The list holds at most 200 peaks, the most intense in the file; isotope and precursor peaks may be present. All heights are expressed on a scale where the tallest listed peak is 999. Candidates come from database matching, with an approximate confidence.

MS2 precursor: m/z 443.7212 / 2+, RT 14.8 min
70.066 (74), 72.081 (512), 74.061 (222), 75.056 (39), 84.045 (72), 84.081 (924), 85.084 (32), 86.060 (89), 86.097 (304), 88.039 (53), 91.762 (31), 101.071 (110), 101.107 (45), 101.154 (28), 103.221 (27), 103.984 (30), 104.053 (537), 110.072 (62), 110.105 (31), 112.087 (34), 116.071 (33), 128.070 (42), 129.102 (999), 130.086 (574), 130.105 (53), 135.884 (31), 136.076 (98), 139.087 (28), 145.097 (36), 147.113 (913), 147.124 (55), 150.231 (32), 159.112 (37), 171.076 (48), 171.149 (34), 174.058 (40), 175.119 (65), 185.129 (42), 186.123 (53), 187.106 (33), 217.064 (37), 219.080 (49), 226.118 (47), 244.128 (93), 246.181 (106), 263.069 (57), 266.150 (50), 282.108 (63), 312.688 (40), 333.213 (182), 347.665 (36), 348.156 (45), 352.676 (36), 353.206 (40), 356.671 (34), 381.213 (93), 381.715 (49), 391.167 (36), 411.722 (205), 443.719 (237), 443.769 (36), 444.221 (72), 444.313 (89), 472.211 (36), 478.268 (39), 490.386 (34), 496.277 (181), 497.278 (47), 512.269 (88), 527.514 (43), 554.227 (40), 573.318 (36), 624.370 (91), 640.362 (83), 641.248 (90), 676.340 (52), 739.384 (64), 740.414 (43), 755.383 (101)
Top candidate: M(+15.99)DKYSVK (confidence 99%)
Modified residues: oxidation on M1 | Calculated monoisotopic mass: 885.4266 Da | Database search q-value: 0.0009 | Stretches of unproven order: M1-D2
Assigned peaks:
  72.08 immonium V
  84.08 immonium K-NH3
  85.08 immonium K-NH3 M+1
  88.04 immonium D
  101.11 immonium K
  104.05 immonium M
  129.10 y1-H2O
  130.09 y1-NH3
  130.11 y1-H2O M+1
  136.08 immonium Y
  147.11 y1
  159.11 int SV-CO
  187.11 int SV
  244.13 int DK
  246.18 y2
  263.07 b2
  312.69 y5++
  333.21 y3
  391.17 b3
  411.72 prec-CH4SO++
  443.72 prec++
  444.22 prec++ M+1
  478.27 y4-H2O
  496.28 y4
  497.28 y4 M+1
  554.23 b4
  624.37 y5

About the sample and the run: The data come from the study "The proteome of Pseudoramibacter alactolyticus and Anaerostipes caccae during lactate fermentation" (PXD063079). The study's record names Anaerostipes caccae and Pseudoramibacter alactolyticus. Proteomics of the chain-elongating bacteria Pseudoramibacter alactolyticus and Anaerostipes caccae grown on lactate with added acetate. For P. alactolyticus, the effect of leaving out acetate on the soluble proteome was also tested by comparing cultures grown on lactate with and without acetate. The sample: material: cells; time: mid-exponential phase. Enzymatic digestion was performed using trypsin. Tandem mass spectra were obtained on Q Exactive by means of HCD fragmentation.